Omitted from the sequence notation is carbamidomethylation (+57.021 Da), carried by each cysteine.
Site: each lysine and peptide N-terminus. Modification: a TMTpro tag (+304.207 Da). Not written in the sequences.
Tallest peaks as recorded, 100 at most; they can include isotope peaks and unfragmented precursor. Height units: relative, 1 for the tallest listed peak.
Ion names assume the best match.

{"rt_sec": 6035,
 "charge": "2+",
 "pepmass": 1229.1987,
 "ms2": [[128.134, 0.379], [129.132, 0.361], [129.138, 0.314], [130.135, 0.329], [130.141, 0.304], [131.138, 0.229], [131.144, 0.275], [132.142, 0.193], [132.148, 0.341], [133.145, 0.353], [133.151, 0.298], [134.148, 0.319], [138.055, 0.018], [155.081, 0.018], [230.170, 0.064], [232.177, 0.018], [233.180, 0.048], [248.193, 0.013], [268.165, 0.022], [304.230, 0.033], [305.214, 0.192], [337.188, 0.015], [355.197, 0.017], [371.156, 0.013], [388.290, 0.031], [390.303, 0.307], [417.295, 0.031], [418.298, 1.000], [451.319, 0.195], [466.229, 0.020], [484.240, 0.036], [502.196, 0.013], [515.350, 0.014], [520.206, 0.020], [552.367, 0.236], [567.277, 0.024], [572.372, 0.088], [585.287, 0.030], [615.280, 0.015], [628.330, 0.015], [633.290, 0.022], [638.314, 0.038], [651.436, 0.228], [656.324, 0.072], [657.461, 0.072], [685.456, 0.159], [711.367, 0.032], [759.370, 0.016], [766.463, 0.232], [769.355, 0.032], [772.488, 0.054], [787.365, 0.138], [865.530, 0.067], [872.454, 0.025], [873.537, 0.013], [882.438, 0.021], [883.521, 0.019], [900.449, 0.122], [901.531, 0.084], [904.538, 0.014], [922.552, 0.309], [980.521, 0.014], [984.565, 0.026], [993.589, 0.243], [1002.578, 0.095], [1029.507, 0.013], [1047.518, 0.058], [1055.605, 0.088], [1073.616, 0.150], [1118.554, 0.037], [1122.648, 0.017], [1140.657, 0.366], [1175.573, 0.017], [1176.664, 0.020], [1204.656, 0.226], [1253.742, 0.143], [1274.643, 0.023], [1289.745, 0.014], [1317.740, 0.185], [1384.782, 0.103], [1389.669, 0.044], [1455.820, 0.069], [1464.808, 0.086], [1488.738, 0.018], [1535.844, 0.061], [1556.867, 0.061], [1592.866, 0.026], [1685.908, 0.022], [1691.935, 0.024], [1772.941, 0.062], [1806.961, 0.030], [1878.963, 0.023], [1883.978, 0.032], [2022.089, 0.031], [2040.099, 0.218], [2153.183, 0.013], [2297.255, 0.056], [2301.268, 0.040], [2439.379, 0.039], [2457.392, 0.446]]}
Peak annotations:
| m/z | ion |
|---|---|
| 418.298 | b1 |
| 2457.392 | parent |
| 128.134 | reporter ion |
| 1140.657 | y8 |
| 129.132 | reporter ion |
| 133.145 | reporter ion |
| 132.148 | reporter ion |
| 130.135 | reporter ion |
| 134.148 | reporter ion |
| 129.138 | reporter ion |
| 922.552 | y6 |
| 390.303 | a1 |
| 130.141 | reporter ion |
| 133.151 | reporter ion |
| 131.144 | reporter ion |
| 993.589 | y7 |
| 552.367 | y2 |
| 766.463 | y4 |
| 131.138 | reporter ion |
| 651.436 | y3 |
| 1204.656 | b9 |
| 2040.099 | y17 |
| 451.319 | y1 |
| 132.142 | reporter ion |
| 305.214 | tag ion |
| 1317.740 | b10 |
| 685.456 | b4 |
| 1073.616 | b8 |
| 1253.742 | y9 |
| 1384.782 | y10 |
| 1002.578 | b7 |
| 1055.605 | b8-18 |
| 572.372 | b3 |
| 1464.808 | b11 |
| 901.531 | b6 |
| 657.461 | a4 |
| 1455.820 | y11 |
| 865.530 | y5 |
| 1772.941 | y14 |
| 1556.867 | y12 |
| 1535.844 | b12 |
| 772.488 | b5 |
| 484.240 | internal-PGISE |
| 2022.089 | y17-18 |
| 1806.961 | b15 |
| 585.287 | internal-PGISET |
| 984.565 | b7-18 |
| 1592.866 | b13 |
| 1691.935 | b14 |
| 268.165 | internal-PGI |
| 1685.908 | y13 |
| 1176.664 | a9 |
| 883.521 | b6-18 |
| 155.081 | internal-PG |
| 355.197 | internal-PGIS |
| 1122.648 | y8-18 |
| 1289.745 | a10 |
| 515.350 | b2 |
| 904.538 | y6-18 |
| 873.537 | a6 |
Suggested sequence: LPGISETAMIFAGVDVTK
Match confidence: 0.99
Modifications: only the fixed ones
Elemental formula: C99[13C]14H187N21[15N]4O32S
Precursor error: -0.7 ppm
Backbone bonds with an ion: 17 of 17
Species: Rattus norvegicus
Measured neutral mass: 2456.383 Da
Order taken from the database: none

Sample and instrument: The analysed material came from Rattus norvegicus. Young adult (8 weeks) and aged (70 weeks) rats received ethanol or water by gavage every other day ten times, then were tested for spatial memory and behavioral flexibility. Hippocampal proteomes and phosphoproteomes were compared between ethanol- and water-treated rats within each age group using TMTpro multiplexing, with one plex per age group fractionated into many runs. Sample details: material: hippocampus; time: aged (70 weeks old at start); tmt mix: ethanol gavage and water gavage rats; fraction: 16. The peptides result from digestion with trypsin. Acquisition instrument: Q Exactive HF.